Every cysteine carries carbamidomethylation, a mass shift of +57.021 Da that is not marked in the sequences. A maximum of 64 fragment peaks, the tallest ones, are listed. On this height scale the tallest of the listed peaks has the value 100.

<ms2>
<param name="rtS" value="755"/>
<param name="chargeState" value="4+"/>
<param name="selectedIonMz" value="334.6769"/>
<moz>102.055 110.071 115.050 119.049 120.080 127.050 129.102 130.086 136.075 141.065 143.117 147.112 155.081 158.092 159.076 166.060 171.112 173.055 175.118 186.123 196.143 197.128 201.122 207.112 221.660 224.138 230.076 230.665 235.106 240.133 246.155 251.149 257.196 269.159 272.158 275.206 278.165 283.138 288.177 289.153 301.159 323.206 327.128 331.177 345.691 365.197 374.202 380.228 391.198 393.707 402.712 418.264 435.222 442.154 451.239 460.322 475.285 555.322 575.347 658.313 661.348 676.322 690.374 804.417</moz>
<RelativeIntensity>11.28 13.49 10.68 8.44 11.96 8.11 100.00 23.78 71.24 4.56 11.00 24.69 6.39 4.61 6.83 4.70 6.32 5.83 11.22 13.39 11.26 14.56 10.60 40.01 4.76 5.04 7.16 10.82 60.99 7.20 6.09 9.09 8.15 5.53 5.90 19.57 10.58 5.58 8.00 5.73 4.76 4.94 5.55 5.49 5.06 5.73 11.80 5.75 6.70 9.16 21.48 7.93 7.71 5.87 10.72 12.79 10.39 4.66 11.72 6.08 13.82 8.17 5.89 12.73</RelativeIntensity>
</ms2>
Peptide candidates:
- YAVTPGGDDGKKK: confident, 99%
Chemical formula: C58H94N16O20; Monoisotopic mass: 1334.6830 Da; Mass error: -3.4 ppm; Matched intensity: 70%; Bonds covered: 9 of 12; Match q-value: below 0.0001
Assigned peaks:
ion	m/z
y1+	147.112
y2+	275.206
y4+	460.322
y4++	230.665
y5+	575.347
y5++	288.177
y6+	690.374
y6++	345.691
y7++	374.202
y8+	804.417
y8++	402.712
y9++	451.239
y9+++	301.159
b2+	235.106
b4+	435.222
y1-H2O+	129.102
y1-NH3+	130.086
y2-H2O+	257.196
y7-H2O++	365.197
y8-H2O++	393.707
a2+	207.112
internal GG	115.050
internal AV-CO	143.117
internal PG	155.081
internal AV	171.112
internal GD	173.055
internal GK	186.123
internal VT	201.122
internal GGD	230.076
internal AVT	272.158
internal PGGD	327.128
internal PGGDD	442.154
Y immonium	136.075

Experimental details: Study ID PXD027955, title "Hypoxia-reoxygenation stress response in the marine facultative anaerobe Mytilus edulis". Sample organism: Mytilus edulis. Recorded for this sample: material: digestive gland mitochondria; extract: phosphoprotein enrichment; treatment: normoxic control. Proteolytic enzyme: trypsin. Which instrument? Q Exactive.